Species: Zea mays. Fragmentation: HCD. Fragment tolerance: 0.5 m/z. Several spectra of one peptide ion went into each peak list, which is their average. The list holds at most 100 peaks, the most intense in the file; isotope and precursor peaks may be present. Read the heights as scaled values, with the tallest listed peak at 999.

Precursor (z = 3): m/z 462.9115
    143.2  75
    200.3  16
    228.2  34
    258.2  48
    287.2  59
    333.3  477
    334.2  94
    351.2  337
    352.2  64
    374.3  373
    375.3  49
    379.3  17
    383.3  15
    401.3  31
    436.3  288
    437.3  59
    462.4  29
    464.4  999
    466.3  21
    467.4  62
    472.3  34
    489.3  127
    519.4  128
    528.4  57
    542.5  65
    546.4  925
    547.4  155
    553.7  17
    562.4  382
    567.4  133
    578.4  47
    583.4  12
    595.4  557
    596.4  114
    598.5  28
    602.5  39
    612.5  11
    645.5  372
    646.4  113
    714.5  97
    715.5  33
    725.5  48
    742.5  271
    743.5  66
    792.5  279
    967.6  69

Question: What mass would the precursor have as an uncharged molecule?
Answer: Using (m/z − 1.00728) × 3, the mass is 1385.713 Da.

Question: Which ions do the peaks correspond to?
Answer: 333.3 b3-H2O+ | 351.2 b3+ | 352.2 b3+ iso1 | 374.3 y4+ | 375.3 y4+ iso1 | 436.3 a4+ | 472.3 y5-NH3+ | 489.3 y5+ | 528.4 y6-H2O+ | 546.4 y6+ | 547.4 y6+ iso1 | 578.4 b5-NH3+ | 595.4 b5+ | 596.4 b5+ iso1 | 645.5 y7+ | 646.4 y7+ iso1 | 714.5 a6+ | 725.5 b6-NH3+ | 742.5 b6+ | 743.5 b6+ iso1 | 792.5 y8+

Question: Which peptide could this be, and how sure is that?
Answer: {"HVNLMFVGDGIGK": 0.99}

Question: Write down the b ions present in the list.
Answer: b3, b5 and b6.

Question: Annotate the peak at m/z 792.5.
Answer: Ion y8+ is the peak at m/z 792.5: the last 8 residues (FVGDGIGK), charge 1+.

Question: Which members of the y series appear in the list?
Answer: y4, y5, y6, y7 and y8.